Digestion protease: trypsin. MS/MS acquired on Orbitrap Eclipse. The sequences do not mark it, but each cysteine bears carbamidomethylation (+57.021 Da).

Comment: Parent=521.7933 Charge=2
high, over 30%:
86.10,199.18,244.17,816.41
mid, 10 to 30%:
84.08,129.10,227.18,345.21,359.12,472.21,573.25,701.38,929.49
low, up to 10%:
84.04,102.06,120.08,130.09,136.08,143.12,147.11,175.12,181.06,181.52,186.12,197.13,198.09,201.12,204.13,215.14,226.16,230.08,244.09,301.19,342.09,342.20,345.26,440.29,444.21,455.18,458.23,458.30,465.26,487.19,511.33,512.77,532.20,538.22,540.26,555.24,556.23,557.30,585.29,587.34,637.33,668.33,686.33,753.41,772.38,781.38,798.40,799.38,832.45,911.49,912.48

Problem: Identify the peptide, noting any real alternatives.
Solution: IIDNELTPK
ID confidence: very strong, 99%

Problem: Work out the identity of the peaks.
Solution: 147.11 y1, 244.17 y2, 345.21 y3, 458.30 y4, 587.34 y5, 701.38 y6, 816.41 y7, 929.49 y8, 465.26 y8^2, 227.18 b2, 342.20 b3, 585.29 b5, 129.10 y1-H2O, 130.09 y1-NH3, 226.16 y2-H2O, 440.29 y4-H2O, 798.40 y7-H2O, 799.38 y7-NH3, 911.49 y8-H2O, 199.18 a2, 197.13 int LT-H2O, 215.14 int LT, 230.08 int DN, 244.09 int NE, 359.12 int DNE, 458.23 int NELT, 472.21 int IDNE, 84.04 E-H2O immonium, 84.08 K-NH3 immonium, 86.10 L/I immonium, 102.06 E immonium

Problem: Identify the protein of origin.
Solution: Glycerol-3-phosphate dehydrogenase [NAD(+)] (KIW84_022009, A0A9D5B4R2, Pisum sativum), residues 432 to 440.